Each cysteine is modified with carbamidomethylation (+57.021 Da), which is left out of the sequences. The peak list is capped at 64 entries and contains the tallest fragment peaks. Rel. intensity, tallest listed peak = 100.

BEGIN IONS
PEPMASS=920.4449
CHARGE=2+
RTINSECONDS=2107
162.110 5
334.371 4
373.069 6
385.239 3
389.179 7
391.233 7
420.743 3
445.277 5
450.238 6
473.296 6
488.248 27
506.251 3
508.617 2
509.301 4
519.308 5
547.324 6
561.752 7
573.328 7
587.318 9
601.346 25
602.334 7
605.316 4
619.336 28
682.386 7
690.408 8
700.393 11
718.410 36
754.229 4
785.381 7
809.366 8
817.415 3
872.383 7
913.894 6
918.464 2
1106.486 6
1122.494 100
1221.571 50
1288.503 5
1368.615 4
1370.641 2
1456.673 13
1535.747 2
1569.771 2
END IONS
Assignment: TAVISFVPDTDNEYLR
How sure: 0.90
Other candidates: nothing close
Mass error: -16.2 ppm
Explained intensity: 55%
Cleavages seen: 5 of 15
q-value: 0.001
Protein's organism: Periconia digitata
Observed mass: 1838.875 Da
Order not shown by the fragments: T1-I4, P8-T10, D11-R16
Peak assignments:
809.366	y(6)
1122.494	y(9) +PDT
561.752	y(9)++
1221.571	y(10) +V
1368.615	y(11) +F
385.239	b(4)
619.336	b(6) +SF
718.410	b(7) +V
700.393	b(7)-H2O
690.408	a(7)

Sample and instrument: Sample species: Periconia digitata. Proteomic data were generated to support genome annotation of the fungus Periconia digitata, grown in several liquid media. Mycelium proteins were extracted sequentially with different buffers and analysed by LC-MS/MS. Proteolytic enzyme: trypsin. Source instrument: timsTOF Pro.